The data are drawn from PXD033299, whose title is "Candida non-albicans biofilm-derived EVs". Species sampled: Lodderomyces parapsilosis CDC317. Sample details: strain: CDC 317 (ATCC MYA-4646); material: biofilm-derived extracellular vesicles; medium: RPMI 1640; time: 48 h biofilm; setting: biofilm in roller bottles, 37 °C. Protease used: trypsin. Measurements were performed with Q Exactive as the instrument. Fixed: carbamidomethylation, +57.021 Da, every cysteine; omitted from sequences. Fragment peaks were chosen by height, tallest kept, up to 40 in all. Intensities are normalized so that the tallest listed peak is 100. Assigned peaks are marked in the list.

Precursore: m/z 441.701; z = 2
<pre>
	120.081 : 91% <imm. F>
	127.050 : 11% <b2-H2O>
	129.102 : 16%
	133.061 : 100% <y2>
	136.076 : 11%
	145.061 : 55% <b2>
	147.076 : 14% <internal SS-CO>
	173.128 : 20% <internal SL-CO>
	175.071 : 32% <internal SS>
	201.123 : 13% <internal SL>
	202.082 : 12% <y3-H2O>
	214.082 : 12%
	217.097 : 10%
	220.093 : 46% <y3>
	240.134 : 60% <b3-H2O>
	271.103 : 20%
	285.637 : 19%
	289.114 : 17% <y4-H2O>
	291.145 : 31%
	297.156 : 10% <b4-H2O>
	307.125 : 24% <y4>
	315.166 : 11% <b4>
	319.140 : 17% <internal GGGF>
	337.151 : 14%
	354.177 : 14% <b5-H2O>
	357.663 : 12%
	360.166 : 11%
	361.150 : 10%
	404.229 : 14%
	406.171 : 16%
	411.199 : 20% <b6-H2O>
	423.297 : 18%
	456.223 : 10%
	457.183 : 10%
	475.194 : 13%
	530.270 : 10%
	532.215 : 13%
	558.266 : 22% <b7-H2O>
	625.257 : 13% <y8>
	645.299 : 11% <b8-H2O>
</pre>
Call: GSLGGGFSSGG, 0.99
Mods: none | Matched intensity: 69% | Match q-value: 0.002 | Organism: Homo sapiens | Observed mass: 881.387 Da | Termini: one end was not made by the enzyme | Order not fixed by the main ion series: G1-S2, G5-F7